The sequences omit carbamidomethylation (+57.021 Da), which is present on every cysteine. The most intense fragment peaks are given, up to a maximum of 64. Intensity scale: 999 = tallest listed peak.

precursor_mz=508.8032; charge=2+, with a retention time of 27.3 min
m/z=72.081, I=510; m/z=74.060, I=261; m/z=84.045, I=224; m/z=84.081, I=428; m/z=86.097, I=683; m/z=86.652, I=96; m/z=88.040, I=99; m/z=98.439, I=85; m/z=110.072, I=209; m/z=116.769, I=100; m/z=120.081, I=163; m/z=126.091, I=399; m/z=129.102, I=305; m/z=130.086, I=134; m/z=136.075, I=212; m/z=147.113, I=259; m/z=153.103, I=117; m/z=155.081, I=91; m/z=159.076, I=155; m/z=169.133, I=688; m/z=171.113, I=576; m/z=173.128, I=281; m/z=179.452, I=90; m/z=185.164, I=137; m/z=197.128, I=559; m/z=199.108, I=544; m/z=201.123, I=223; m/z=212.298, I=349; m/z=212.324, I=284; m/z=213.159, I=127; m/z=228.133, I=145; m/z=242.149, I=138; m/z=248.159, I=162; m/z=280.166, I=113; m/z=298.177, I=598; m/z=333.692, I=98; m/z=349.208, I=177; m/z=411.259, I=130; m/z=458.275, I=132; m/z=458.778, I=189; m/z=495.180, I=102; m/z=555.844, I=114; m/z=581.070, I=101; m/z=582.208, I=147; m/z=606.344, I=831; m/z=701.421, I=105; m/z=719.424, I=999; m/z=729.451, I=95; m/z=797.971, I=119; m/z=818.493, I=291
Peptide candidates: {"TPVIVSATTK": "confident, 99%"}
Modifications: none
Molecular formula: C45H81N11O15
Calculated mass: 1015.5914 Da
Share of listed intensity explained: 68%
Bond coverage: 7 of 9
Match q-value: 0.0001
Source protein: A-kinase anchor protein 12 (AKAP12, Q02952)
Protein positions: 1484-1493
Protein's organism: Homo sapiens
Measured neutral mass: 1015.592 Da
Specificity: one end was not made by the enzyme
Residues the ladder does not order: V5-A7
Labelled peaks:
y1: 147.113
y2: 248.159
y3: 349.208
y6: 606.344
y7: 719.424
y8: 818.493
y9(2+): 458.275
b2: 199.108
b3: 298.177
b4: 411.259
y1-H2O: 129.102
y1-NH3: 130.086
y7-H2O: 701.421
b3-H2O: 280.166
a1: 74.060
a2: 171.113
SA internal: 159.076
PV-CO internal: 169.133
VI-CO internal: 185.164
PV internal: 197.128
VI internal: 213.159
imm V: 72.081
imm K-NH3: 84.081
imm L/I: 86.097

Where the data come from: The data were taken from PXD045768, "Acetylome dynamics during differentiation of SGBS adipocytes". Sample source (organism): Homo sapiens. The sample: strain: SGBS; material: differentiating adipocytes (cells); treatment: adipogenic differentiation; extract: acetyl-lysine immunoaffinity enriched peptides. The proteins had been digested by trypsin. Data were collected on Q Exactive HF.